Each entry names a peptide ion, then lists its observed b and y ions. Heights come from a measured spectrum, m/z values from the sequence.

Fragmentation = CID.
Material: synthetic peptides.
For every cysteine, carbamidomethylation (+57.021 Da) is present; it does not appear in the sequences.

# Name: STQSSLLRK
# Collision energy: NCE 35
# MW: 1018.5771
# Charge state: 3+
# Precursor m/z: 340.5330
         M/Z          int   annotation
      147.11           24           y1
      152.11            1        y2 2+
      189.09          143           b2
      208.65           11        y3 2+
      265.19           11        y4 2+
      308.71           13        y5 2+
      317.15           11           b3
      352.23          139        y6 2+
      404.18           18           b4
      416.26         1000        y7 2+
      416.30         1000           y3
      437.24           21        b8 2+
      466.78          137        y8 2+
      491.21            2           b5
      529.38            7           y4
      604.29            1           b6
      616.41            4           y5
      703.45            2           y6
      717.38            1           b7
END

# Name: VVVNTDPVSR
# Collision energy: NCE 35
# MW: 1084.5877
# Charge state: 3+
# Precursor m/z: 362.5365
         M/Z          int   annotation
      175.12            7           y1
      181.11            1        y3 2+
      199.14          108           b2
      229.64            2        y4 2+
      262.15            2           y2
      287.15            1        y5 2+
      298.21            5           b3
      337.68            9        y6 2+
      394.70           42        y7 2+
      412.26            2           b4
      444.23         1000        y8 2+
      458.27            2           y4
      493.77           88        y9 2+
      513.30            1           b5
      573.30            3           y5
      628.33            1           b6
      674.35           16           y6
      788.39            3           y7
      911.48            1           b9
END

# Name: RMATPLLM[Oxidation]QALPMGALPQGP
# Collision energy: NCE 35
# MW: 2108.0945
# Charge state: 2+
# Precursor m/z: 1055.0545
         M/Z          int   annotation
      301.15            8           y3
      359.19           15           b3
      398.20          428           y4
      460.23           69           b4
      511.29           82           y5
      639.35           27           y7
      670.36           41       b12 2+
      670.37           41           b6
      770.39           15           y8
      783.45          133           b7
      799.91          110       b15 2+
      856.46          159       b16 2+
      867.44          915           y9
      904.98           71       b17 2+
      930.49          115           b8
      969.01          415       b18 2+
      980.52          157          y10
      997.52          469       b19 2+
     1058.55           14           b9
     1129.59          146          b10
     1179.62           41          y12
     1242.67         1000          b11
     1326.65           13          y13
     1439.74           10          y14
     1470.76           51          b13
     1598.82          115          b15
     1649.88          137          y16
     1711.91          841          b16
END

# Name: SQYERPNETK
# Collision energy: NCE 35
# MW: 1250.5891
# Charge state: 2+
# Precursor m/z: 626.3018
         M/Z          int   annotation
      216.10          126           b2
      248.16          252           y2
      372.70           11        y6 2+
      377.20           11           y3
      379.16           57           b3
      381.18            2        b6 2+
      437.22            4        y7 2+
      438.20            6        b7 2+
      491.25           33           y4
      502.73           34        b8 2+
      508.20           53           b4
      518.76          245        y8 2+
      553.25           82        b9 2+
      582.79           50        y9 2+
      588.30          260           y5
      664.30          262           b5
      744.40          327           y6
      761.36           17           b6
      873.44          185           y7
      875.40           96           b7
     1004.44         1000           b8
     1036.51          412           y8
     1105.49          271           b9
END

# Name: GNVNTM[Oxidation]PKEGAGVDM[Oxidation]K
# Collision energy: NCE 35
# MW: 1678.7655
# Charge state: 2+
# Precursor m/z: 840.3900
         M/Z          int   annotation
      271.14            8           b3
      294.15          361           y2
      385.18           18           b4
      409.18           94           y3
      475.73            3        y9 2+
      486.23           45           b5
      494.23            2        b9 2+
      508.24           29           y4
      524.26           34       y10 2+
      558.26           13       b11 2+
      565.27          106           y5
      633.27          126           b6
      636.30           43           y6
      636.31           43       b13 2+
      648.30           61       y12 2+
      693.32          263           y7
      705.32          191       y13 2+
      730.32           12           b7
      754.86          189       y14 2+
      767.34          193       b15 2+
      822.37          527           y8
      858.41           23           b8
      950.46           29           y9
      987.46          147           b9
     1044.48           25          b10
     1047.51          785          y10
     1115.52           65          b11
     1172.54           18          b12
     1194.55          110          y11
     1271.60          129          b13
     1295.60           67          y12
     1386.63         1000          b14
     1409.64           44          y13
     1533.67           25          b15
END

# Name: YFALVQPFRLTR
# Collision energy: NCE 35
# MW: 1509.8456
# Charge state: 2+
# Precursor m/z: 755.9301
         M/Z          int   annotation
      276.17          112           y2
      311.14          811           b2
      382.18         1000           b3
      389.25          354           y3
      395.24           77        y6 2+
      459.27          133        y7 2+
      495.26          374           b4
      508.80          340        y8 2+
      545.35          165           y4
      565.35          362        y9 2+
      594.33          283           b5
      600.86          357       y10 2+
      618.35           88       b10 2+
      674.40          266       y11 2+
      692.42          974           y5
      722.39          484           b6
      789.47          555           y6
      819.44          118           b7
      917.53          350           y7
      966.51           45           b8
     1016.60          254           y8
     1122.61          194           b9
     1129.68           53           y9
     1200.72           91          y10
     1235.69           92          b10
     1336.74          540          b11
     1347.79           35          y11
END

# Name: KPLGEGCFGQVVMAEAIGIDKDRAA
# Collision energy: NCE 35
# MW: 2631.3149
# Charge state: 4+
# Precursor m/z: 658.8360
         M/Z          int   annotation
      187.44            1        y5 3+
      226.15            9           b2
      263.16            3        b5 2+
      282.49            5        y8 3+
      317.19           11           y3
      320.18            2        y9 3+
      338.17            3        y6 2+
      339.24           28           b3
      343.86            2       y10 3+
      371.68            7        b7 2+
      386.88           14       y11 3+
      394.72           28        y7 2+
      396.26           19           b4
      410.55            6       y12 3+
      423.23           16        y8 2+
      432.22           14           y4
      445.22           26        b8 2+
      454.23           26       y13 3+
      473.73           13        b9 2+
      479.77           35        y9 2+
      487.26           40       y14 3+
      515.29           43       y10 2+
      520.28           36       y15 3+
      525.30           24           b5
      537.76          115       b10 2+
      560.32           22           y5
      579.81           82       y11 2+
      582.32           33           b6
      587.29          231       b11 2+
      615.33          337       y12 2+
      631.00           74       y18 3+
      636.82          115       b12 2+
      675.34            6           y6
      680.85          569       y13 2+
      684.34           12       y19 3+
      702.34           35       b13 2+
      703.35           24       y20 3+
      730.38         1000       y14 2+
      734.37            8       b21 3+
      737.86           17       b14 2+
      742.36           35           b7
      746.36           11       y21 3+
      765.37           17       y22 3+
      772.72           15       b22 3+
      779.92          489       y15 2+
      788.43           12           y7
      802.38           11       b15 2+
      803.06           31       y23 3+
      824.75            6       b23 3+
      835.41           27       y24 3+
      837.90           11       b16 2+
      843.95           57       y16 2+
      845.45           34           y8
      848.43           11       b24 3+
      872.46          135       y17 2+
      889.42           46           b8
      894.44           13       b17 2+
      922.96           25       b18 2+
      945.99           88       y18 2+
      946.45           88           b9
      958.53          121           y9
      979.50            1       b19 2+
     1029.57           10          y10
     1054.52            2       y20 2+
     1074.50           41          b10
     1147.55            5       y22 2+
     1158.57            2       b22 2+
     1158.61            2          y11
     1173.57           20          b11
     1229.65            1          y12
     1236.62            5       b23 2+
     1252.62            1       y24 2+
     1272.64            3          b12
     1459.76            1          y14
     1474.72            1          b14
END

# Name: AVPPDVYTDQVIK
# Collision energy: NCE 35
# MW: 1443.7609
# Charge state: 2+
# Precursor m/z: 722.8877
         M/Z          int   annotation
      260.20            1           y2
      268.17            1           b3
      352.20            1        y6 2+
      359.27            1           y3
      480.25            1           b5
      487.32            3           y4
      540.78            1        y9 2+
      579.31            3           b6
      589.31            1       y10 2+
      602.35            1           y5
      637.83         1000       y11 2+
      687.37            2       y12 2+
      703.40            1           y6
      742.38            1           b7
      843.42            1           b8
      866.46            3           y7
      958.45            1           b9
      965.53            1           y8
     1080.56            1           y9
     1086.51            1          b10
     1177.61            6          y10
     1185.58            1          b11
     1274.66           10          y11
     1298.66            2          b12
END

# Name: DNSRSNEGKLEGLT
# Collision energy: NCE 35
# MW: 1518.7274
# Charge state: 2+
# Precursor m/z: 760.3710
         M/Z          int   annotation
      230.08           18           b2
      233.15            9           y2
      290.17            4           y3
      317.11           11           b3
      359.21           13        y7 2+
      402.17            6        b7 2+
      419.21           43           y4
      423.73            4        y8 2+
      430.68           12        b8 2+
      473.21          183           b4
      494.73           84        b9 2+
      524.27           39       y10 2+
      532.30          121           y5
      551.27          378       b10 2+
      560.24          115           b5
      602.32           60       y11 2+
      644.30          247       b12 2+
      645.84          104       y12 2+
      660.39           85           y6
      674.29          405           b6
      700.84          790       b13 2+
      702.86          918       y13 2+
      717.41          248           y7
      803.33         1000           b7
      846.46           41           y8
      860.35          547           b8
      960.50           30           y9
      988.44          748           b9
     1047.53           59          y10
     1101.53          382          b10
     1203.63            8          y11
     1230.57           78          b11
     1287.59           32          b12
     1290.66            9          y12
     1400.68            2          b13
END

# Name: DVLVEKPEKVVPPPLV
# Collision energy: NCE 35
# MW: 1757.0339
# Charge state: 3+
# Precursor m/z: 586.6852
         M/Z          int   annotation
      215.10           63           b2
      231.17           11           y2
      328.19           69           b3
      328.22           69           y3
      391.23            1        b7 2+
      425.28           17           y4
      427.26           46           b4
      489.31            5        y9 2+
      522.33          117           y5
      537.83           31       y10 2+
      556.30           26           b5
      569.33           61       b10 2+
      601.88           14       y11 2+
      618.86          115       b11 2+
      621.40            3           y6
      666.40           95       y12 2+
      667.39          212       b12 2+
      684.39            6           b6
      715.92          254       b13 2+
      715.93          254       y13 2+
      720.47            6           y7
      764.44           58       b14 2+
      772.48          658       y14 2+
      781.45            2           b7
      820.98         1000       b15 2+
      848.56            2           y8
      910.49            5           b8
     1038.58            2           b9
     1074.66            1          y10
     1137.65            1          b10
     1202.75            1          y11
     1236.72            4          b11
     1333.77            1          b12
END